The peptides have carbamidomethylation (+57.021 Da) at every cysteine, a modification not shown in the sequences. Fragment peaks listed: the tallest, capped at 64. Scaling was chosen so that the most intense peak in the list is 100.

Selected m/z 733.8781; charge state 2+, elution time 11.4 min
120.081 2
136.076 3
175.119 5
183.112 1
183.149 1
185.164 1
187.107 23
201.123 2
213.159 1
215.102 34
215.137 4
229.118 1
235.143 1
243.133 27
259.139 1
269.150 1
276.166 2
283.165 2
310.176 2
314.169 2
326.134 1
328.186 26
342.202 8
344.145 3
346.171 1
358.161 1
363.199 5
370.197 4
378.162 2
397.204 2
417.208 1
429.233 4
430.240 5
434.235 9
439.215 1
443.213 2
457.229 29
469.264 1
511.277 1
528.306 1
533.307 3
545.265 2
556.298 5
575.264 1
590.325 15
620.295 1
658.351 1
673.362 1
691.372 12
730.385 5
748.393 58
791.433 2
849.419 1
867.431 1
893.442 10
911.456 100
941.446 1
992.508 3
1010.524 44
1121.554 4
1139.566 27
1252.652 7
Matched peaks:
911.46	y9
748.39	y8
1010.52	y10
215.10	b2
457.23	b4
1139.57	y11
243.13	int LE
328.19	b3
187.11	a2
590.33	y6
691.37	y7
893.44	y9-18
434.24	y4
342.20	int VLE
1252.65	y12
363.20	y3
175.12	y1
556.30	b5
730.39	y8-18
1121.55	y11-18
215.14	int LE-28
429.23	a4
992.51	y10-18
533.31	y5
136.08	immonium Y
201.12	int EV-28
276.17	y2
310.18	b3-18
528.31	a5
213.16	int VL
346.17	y3-17
439.22	b4-18
417.21	y4-17
229.12	int EV
673.36	y7-18
185.16	int VL-28
259.14	y2-17
Leading candidate: DVLEVYGTGVASTR 99%
Chemical formula: C63H103N17O23; Monoisotopic mass: 1465.7413 Da; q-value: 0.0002; Order not fixed by the main ion series: D1-V2

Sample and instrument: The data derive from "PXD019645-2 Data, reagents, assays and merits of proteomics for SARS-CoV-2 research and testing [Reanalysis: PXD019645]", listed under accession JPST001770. Peptides were generated by digestion with trypsin. Instrument used: Orbitrap Fusion Lumos.